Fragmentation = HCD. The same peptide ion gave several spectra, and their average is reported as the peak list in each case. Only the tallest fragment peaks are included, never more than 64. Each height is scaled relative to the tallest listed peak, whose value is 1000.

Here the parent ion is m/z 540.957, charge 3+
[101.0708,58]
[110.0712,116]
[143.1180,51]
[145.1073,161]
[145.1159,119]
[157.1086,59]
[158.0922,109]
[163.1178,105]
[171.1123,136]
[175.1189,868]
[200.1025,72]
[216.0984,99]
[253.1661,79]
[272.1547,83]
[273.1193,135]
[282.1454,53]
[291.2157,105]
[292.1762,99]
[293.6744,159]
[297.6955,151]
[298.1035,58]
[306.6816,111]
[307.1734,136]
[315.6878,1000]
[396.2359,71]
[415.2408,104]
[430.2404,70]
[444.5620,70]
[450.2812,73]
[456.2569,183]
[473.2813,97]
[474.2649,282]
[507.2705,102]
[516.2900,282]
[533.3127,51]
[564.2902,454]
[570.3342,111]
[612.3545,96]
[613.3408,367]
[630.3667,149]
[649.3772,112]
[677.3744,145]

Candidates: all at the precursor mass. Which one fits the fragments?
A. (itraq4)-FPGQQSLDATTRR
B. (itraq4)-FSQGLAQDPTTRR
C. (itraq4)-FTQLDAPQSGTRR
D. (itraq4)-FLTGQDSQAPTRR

Answer: B, (itraq4)-FSQGLAQDPTTRR. Matched ions (b and y): 3 for A, 8 for B, 2 for C and 2 for D.

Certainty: 99%
Interpreted peaks:
101.0708  immonium Q
143.1180  int. GL-CO
145.1073  cleaved tag
157.1086  y1-H2O+
158.0922  y1-NH3+
171.1123  int. GL
175.1189  y1+
200.1025  int. AQ
216.0984  int. SQ
273.1193  int. SQG
292.1762  b1+
306.6816  y5-H2O++
307.1734  y5-NH3++
315.6878  y5++
415.2408  y3-NH3+
456.2569  int. PTTR
507.2705  b3+
516.2900  y4-NH3+
533.3127  y4+
564.2902  b4+
612.3545  y5-H2O+
613.3408  y5-NH3+
630.3667  y5+
649.3772  a5+
677.3744  b5+